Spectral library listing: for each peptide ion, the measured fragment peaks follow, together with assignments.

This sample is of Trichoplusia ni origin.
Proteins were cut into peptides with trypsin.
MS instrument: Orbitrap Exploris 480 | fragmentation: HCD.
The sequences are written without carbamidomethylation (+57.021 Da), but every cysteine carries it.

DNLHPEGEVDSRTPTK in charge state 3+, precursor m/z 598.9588
124.976; 49 / 129.102; 295 [y1-18] / 130.086; 184 [y1-17] /
131.230; 57 / 147.113; 243 [y1] / 156.107; 64 /
166.061; 68 / 185.055; 87 / 188.463; 52 /
193.097; 242 / 199.107; 140 [int(TP)] / 201.087; 81 /
212.067; 87 [b2-18] / 227.103; 121 [int(PE)] / 230.077; 453 [b2] /
251.149; 70 [int(LH)] / 256.093; 202 / 284.124; 87 [int(PEG)] /
327.614; 57 / 345.200; 520 [y6^2] / 356.161; 55 /
413.168; 82 [int(PEGE)] / 435.198; 128 / 452.225; 206 [a4] /
480.220; 374 [b4] / 521.995; 60 / 543.287; 74 /
545.279; 110 [y10^2] / 563.965; 85 / 593.619; 91 /
609.803; 72 [y11^2] / 627.261; 72 [int(PEGEVD)] / 649.323; 92 [y12-18^2] /
649.823; 95 [y12-17^2] / 658.328; 999 [y12^2] / 689.391; 322 [y6] /
717.856; 144 [y13-18^2] / 726.333; 92 / 726.860; 195 [y13^2] /
739.399; 115 / 804.419; 261 [y7] / 822.425; 81 /
823.426; 163 / 892.383; 184 [b8] / 901.913; 62 /
903.487; 119 [y8] / 922.490; 99 / 971.453; 110 /
1089.557; 193 [y10] / 1106.486; 77 [b10] / 1139.486; 76 /
1218.600; 155 [y11] / 1586.063; 65 / 1770.787; 72
Reliability: 0.99

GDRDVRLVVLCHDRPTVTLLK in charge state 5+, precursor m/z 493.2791
129.102; 658 [y1-18] / 130.086; 573 [y1-17] / 133.043; 199 [imm. C(cam)] /
136.076; 304 / 147.113; 569 [y1] / 260.197; 141 [y2] /
350.180; 83 [b6^2] / 372.200; 117 / 444.183; 999 [b4] /
456.256; 147 [b8^2] / 460.750; 81 / 468.331; 107 [int(VRLV)] /
474.328; 96 [y4] / 490.020; 459 / 490.269; 73 /
502.629; 62 / 505.553; 435 / 505.800; 713 /
506.294; 232 / 517.957; 62 [y13^3] / 518.777; 65 /
519.026; 142 / 521.817; 95 [y9^2] / 543.640; 83 /
548.336; 67 / 549.647; 84 / 550.823; 117 /
551.320; 123 / 560.644; 113 / 562.332; 248 [b10^2] /
564.965; 67 / 567.398; 154 / 590.347; 210 [y10^2] /
607.865; 83 / 615.659; 66 / 630.664; 115 [b16^3] /
642.849; 84 / 654.354; 147 / 663.686; 171 [b17^3] /
666.386; 247 / 670.362; 125 [y11^2] / 670.862; 126 [y11^2 isotope] /
680.482; 84 / 682.698; 125 / 683.030; 205 /
686.026; 62 / 688.038; 91 / 689.395; 69 /
691.365; 228 / 697.370; 472 [b18^3] / 699.392; 59 /
708.728; 67 / 711.389; 75 / 725.731; 156 /
729.722; 58 / 735.064; 196 [b19^3] / 735.400; 314 [b19^3 isotope] /
751.405; 62 / 776.425; 59 / 794.443; 68 /
823.967; 113 / 867.006; 58 / 880.501; 71 /
881.010; 109
Reliability: 0.99